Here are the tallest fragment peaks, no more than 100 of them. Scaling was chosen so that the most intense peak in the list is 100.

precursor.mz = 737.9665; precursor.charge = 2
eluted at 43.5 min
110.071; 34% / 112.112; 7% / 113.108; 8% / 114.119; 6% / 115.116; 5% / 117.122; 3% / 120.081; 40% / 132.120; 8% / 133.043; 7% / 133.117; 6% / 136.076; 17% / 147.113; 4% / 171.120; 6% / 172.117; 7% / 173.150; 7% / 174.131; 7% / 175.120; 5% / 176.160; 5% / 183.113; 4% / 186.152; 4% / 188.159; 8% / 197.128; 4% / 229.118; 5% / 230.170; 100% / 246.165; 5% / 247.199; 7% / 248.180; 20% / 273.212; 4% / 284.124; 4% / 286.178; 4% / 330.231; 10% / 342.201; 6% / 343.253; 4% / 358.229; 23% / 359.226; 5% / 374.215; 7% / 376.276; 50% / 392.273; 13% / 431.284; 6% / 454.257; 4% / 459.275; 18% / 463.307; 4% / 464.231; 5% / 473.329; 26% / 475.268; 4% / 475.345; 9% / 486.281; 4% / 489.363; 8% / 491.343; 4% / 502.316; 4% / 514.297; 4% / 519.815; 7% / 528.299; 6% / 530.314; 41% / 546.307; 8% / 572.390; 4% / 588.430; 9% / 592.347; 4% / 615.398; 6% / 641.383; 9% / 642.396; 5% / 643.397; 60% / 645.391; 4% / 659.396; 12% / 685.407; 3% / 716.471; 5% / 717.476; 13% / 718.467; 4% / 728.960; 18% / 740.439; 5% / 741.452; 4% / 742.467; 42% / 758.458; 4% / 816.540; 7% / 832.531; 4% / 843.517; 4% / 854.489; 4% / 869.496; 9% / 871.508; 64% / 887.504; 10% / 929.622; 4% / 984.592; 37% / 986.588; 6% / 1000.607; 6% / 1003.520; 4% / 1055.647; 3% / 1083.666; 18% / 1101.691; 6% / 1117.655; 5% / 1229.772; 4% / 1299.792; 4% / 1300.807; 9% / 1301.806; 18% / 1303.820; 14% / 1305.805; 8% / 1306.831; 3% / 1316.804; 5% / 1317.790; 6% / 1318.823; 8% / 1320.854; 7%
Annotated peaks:
376.276: y1 +K[+229.1629]
489.363: y2 +L
588.430: y3 +V
717.476: y4 +E
816.540: y5 +V
659.396: b4
758.458: b5 +V
887.504: b6 +E
986.588: b7 +V
641.383: b4-H2O
740.439: b5-H2O
869.496: b6-H2O
728.960: parent-H2O^2
230.170: tag ion
Candidates, best first:
- TK[+229.1629]EAVEVLK[+229.1629], 0.70
- something unlisted, 0.30

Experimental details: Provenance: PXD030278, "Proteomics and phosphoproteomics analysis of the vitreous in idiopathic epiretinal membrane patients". The sample was taken from Homo sapiens. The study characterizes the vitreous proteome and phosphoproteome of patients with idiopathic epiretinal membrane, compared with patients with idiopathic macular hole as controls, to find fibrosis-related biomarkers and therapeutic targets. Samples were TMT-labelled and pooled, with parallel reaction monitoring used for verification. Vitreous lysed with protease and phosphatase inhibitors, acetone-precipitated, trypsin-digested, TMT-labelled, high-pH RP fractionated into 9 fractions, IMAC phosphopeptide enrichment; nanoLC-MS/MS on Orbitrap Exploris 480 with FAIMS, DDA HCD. The sample: material: vitreous humor. The proteins had been digested by trypsin. Which instrument and fragmentation? Orbitrap Exploris 480 and HCD.